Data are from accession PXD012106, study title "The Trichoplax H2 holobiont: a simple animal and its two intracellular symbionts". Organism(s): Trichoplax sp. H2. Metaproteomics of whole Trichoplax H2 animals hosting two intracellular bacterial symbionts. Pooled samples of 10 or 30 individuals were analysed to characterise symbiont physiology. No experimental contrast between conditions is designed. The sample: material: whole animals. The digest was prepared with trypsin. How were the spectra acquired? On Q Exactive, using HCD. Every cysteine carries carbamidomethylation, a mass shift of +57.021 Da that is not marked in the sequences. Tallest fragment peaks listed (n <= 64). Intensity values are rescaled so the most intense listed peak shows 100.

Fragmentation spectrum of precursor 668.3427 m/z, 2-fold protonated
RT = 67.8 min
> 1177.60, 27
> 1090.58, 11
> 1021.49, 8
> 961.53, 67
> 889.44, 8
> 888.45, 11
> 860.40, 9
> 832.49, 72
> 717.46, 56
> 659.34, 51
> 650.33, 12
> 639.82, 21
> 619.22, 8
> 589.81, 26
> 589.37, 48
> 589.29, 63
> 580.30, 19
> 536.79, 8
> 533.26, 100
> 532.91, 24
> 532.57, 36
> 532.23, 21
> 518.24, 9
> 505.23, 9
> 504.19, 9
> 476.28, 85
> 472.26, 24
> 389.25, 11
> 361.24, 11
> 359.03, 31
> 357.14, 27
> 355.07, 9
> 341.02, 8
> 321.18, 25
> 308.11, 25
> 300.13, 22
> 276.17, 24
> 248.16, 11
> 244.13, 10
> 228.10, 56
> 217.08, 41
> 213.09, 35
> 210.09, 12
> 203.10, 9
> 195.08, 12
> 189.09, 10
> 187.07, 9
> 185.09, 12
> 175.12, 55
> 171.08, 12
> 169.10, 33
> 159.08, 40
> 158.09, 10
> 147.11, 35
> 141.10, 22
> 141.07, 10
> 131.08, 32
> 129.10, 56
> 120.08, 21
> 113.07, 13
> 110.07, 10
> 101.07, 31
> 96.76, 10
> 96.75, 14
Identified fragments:
| m/z | ion |
|---|---|
| 175.12 | y(1) +R |
| 276.17 | y(2) +T |
| 389.25 | y(3) +L |
| 476.28 | y(4) +S |
| 589.37 | y(5) +L |
| 717.46 | y(6) +K |
| 832.49 | y(7) +D |
| 961.53 | y(8) +E |
| 1090.58 | y(9) +E |
| 1177.60 | y(10) +S |
| 639.82 | y(11)++ +T |
| 159.08 | b(2) +GT |
| 504.19 | b(5) +SEE |
| 619.22 | b(6) +D |
| 860.40 | b(8) +KL |
| 158.09 | y(1)-NH3 |
| 472.26 | y(8)-H2O++ |
| 536.79 | y(9)-H2O++ |
| 580.30 | y(10)-H2O++ |
| 141.07 | b(2)-H2O |
| 228.10 | b(3)-H2O |
| 357.14 | b(4)-H2O |
| 131.08 | a(2) |
| 659.34 | p-H2O++ |
| 171.08 | int. TS-H2O |
| 189.09 | int. TS |
| 217.08 | int. SE |
| 244.13 | int. DK |
Top hit: GTSEEDKLSLTR
Conf.: 0.99
Molecular formula: C54H94N16O23
Monoisotopic mass: 1334.6678 Da
Matched intensity: 51%
Cleavages seen: 11 of 11
Source protein: AB hydrolase-1 domain-containing protein (TRIADDRAFT_64238, B3S705)
Position in protein: 412-423